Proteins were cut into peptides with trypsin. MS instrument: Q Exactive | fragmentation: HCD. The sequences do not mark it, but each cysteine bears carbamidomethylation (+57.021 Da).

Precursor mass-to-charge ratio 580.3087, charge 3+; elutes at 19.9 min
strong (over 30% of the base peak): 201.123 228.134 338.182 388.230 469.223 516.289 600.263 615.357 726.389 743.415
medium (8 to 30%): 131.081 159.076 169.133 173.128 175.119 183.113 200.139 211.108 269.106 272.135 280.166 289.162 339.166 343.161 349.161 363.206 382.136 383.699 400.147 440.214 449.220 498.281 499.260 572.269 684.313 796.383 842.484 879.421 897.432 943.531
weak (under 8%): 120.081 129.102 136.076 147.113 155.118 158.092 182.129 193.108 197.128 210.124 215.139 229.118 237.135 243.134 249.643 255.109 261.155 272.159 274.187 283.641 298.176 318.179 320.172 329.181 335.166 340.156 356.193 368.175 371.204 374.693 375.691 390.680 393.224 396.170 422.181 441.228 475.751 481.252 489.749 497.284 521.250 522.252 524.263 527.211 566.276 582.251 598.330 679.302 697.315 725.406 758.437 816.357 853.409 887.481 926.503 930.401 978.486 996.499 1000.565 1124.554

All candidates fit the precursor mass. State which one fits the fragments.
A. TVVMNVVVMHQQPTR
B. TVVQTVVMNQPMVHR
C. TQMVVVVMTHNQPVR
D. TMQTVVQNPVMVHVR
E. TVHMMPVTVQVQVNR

The answer is E.

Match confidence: 0.99
What each peak is: {"158.092": "y(1)-NH3", "169.133": "internal PV-CO", "173.128": "a(2)", "175.119": "y(1)", "183.113": "b(2)-H2O", "197.128": "internal PV", "200.139": "internal VQ-CO", "201.123": "b(2)", "228.134": "internal VQ", "237.135": "internal VH", "269.106": "internal HM", "272.135": "y(2)-NH3", "280.166": "internal PVT-H2O", "289.162": "y(2)", "298.176": "internal PVT", "320.172": "b(3)-H2O", "329.181": "internal TVQ", "338.182": "b(3)", "340.156": "b(6)-H2O²⁺", "349.161": "b(6)²⁺", "356.193": "internal QVQ", "368.175": "internal VHM", "371.204": "y(3)-NH3", "388.230": "y(3)", "400.147": "internal HMM", "440.214": "b(8)-H2O²⁺", "441.228": "a(4)", "449.220": "b(8)²⁺", "469.223": "b(4)", "489.749": "b(9)-H2O²⁺", "498.281": "y(4)-H2O", "499.260": "y(4)-NH3", "516.289": "y(4)", "572.269": "a(5)", "582.251": "b(5)-H2O", "598.330": "y(5)-NH3", "600.263": "b(5)", "615.357": "y(5)", "679.302": "b(6)-H2O", "697.315": "b(6)", "726.389": "y(6)-NH3", "743.415": "y(6)", "796.383": "b(7)", "842.484": "y(7)", "879.421": "b(8)-H2O", "897.432": "b(8)", "926.503": "y(8)-NH3", "943.531": "y(8)", "978.486": "b(9)-H2O", "996.499": "b(9)", "1124.554": "b(10)"}
Probably mixed in: DLNMYVSCR (2+, m/z 579.26): b(2) 229.118, b(3) 343.161, y(3) 422.181, y(4) 521.250, y(5) 684.313